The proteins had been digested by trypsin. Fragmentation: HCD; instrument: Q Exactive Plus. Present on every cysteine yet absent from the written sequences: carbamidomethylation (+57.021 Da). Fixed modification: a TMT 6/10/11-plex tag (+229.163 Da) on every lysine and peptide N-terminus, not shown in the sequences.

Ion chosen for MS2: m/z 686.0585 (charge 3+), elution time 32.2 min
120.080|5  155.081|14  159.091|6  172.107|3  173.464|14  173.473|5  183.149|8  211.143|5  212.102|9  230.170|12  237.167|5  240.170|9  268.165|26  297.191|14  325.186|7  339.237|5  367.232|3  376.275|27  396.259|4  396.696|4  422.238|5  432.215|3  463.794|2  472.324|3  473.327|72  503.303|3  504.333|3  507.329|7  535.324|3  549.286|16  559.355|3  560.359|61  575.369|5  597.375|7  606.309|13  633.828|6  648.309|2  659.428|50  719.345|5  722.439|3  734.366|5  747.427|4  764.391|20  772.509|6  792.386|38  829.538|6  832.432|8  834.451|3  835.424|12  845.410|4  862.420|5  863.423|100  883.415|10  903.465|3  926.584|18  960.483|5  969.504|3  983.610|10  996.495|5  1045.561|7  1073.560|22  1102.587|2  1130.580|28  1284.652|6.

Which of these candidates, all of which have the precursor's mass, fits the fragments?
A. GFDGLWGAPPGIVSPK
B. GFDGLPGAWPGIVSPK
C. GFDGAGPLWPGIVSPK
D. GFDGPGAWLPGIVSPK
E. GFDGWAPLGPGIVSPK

(E)
b and y ions with a match: 13 for A, 13 for B, 14 for C, 13 for D and 19 for E.

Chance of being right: 0.99
Annotated peaks: 376.275 y1, 473.327 y2, 237.167 y2²⁺, 560.359 y3, 659.428 y4, 772.509 y5, 829.538 y6, 926.584 y7, 463.794 y7²⁺, 983.610 y8, 597.375 y10²⁺, 549.286 b3, 606.309 b4, 792.386 b5, 863.423 b6, 960.483 b7, 1073.560 b8, 1130.580 b9, 1284.652 b11, 845.410 b6-H2O, 764.391 a5, 835.424 a6, 1045.561 a8, 1102.587 a9, 155.081 int(GP), 183.149 int(PL-CO), 211.143 int(PL), 212.102 int(GPG), 268.165 int(PLG), 325.186 int(LGPG), 367.232 int(PGIV), 422.238 int(PLGPG), 535.324 int(PLGPGI), 120.080 imm F, 159.091 imm W, 230.170 tag ion
Probably co-isolated: SVSMLSNTTAIAEAWSR, charge 3, m/z 685.02; its peaks: 503.303 b3, 648.309 y5, 719.345 y6, 747.427 b5, 832.432 y7, 903.465 y8